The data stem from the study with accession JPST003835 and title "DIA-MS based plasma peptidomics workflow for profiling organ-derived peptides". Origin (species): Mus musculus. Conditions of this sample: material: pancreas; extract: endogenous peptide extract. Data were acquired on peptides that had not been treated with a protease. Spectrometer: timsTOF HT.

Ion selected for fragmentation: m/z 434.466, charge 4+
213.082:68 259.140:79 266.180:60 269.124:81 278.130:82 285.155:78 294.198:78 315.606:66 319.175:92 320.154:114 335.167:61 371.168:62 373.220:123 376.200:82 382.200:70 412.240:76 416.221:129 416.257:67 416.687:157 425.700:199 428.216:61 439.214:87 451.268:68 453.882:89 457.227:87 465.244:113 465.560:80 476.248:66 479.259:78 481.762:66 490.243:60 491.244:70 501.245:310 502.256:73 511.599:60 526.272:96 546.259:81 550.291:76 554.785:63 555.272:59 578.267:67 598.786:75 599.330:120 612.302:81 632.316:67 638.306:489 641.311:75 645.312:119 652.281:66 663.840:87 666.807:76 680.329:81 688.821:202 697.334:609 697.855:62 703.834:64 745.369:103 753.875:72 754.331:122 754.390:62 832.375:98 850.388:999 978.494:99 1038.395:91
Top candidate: MPINGPFKPDHYRY
Match probability: 0.90
Chemical formula: C81H115N21O20S; Explained intensity: 47%; Backbone bonds with an ion: 6 of 13; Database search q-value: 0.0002; Observed mass: 1733.835 Da; Residues whose order the peaks leave open: M1-P2, N4-F7, P9-D10, Y12-Y14
Ion assignments: {"internal NGP": 269.124, "internal ING": 285.155, "y(6)-H2O 2+": 416.687, "y(6) 2+": 425.700, "internal PINGP": 479.259, "y(3)": 501.245, "y(4)": 638.306, "y(11)-NH3 2+": 688.821, "y(11) 2+": 697.334, "y(12)-NH3 2+": 745.369, "y(12) 2+": 753.875, "y(6)-H2O": 832.375, "y(6)": 850.388, "y(7)": 978.494}